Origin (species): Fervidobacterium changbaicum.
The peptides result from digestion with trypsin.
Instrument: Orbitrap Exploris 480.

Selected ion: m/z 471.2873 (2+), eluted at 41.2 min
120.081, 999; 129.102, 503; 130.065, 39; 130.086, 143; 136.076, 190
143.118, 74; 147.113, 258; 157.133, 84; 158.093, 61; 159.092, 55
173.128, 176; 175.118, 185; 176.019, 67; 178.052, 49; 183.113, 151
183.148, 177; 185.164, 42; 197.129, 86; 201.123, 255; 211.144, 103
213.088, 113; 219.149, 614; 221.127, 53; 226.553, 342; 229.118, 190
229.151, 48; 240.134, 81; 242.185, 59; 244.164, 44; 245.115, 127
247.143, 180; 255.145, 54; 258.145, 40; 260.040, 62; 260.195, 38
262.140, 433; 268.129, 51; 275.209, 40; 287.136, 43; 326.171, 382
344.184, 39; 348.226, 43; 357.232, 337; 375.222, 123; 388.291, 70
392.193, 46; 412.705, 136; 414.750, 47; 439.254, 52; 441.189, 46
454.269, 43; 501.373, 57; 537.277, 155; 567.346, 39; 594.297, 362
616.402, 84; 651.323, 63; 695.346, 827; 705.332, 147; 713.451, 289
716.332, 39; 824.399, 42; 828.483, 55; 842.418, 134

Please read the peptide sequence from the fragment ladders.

From precursor m/z 471.2873 and charge 2+, the neutral mass comes to 940.560 Da.

With water plus a proton (19.018) as the starting point, the y ladder from the C-terminus reads:
y1 147.113: +128.095 = K
y2 275.209: +128.096 = K
y3 388.291: +113.082 = L/I
y4 501.373: +113.082 = L/I
y5 616.402: +115.029 = D
y6 713.451: +97.049 = P
y7 828.483: +115.032 = D
Spacing between the final y ion and MH+: 113.08 = L/I

b series, read from the N-terminus, beginning at a proton (1.007):
b2 229.118: +228.111 = a gap consistent with D + L/I, or E + V, or M + P
b3 326.171: +97.053 = P

Peptide: LDPDILKK | calculated mass: 940.559 Da. Note that the steps do not separate L from I.

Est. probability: 99%
Ions assigned: y1-H2O (129.102); b3 (326.171); y6++ (357.232); y6 (713.451); y1 (147.113); a2 (201.123); b2 (229.118); y1-NH3 (130.086); y5 (616.402); y3 (388.291); y4 (501.373); y7 (828.483); PDIL internal (439.254); y7++ (414.750); y6-H2O++ (348.226); y2 (275.209); PDILK internal (567.346)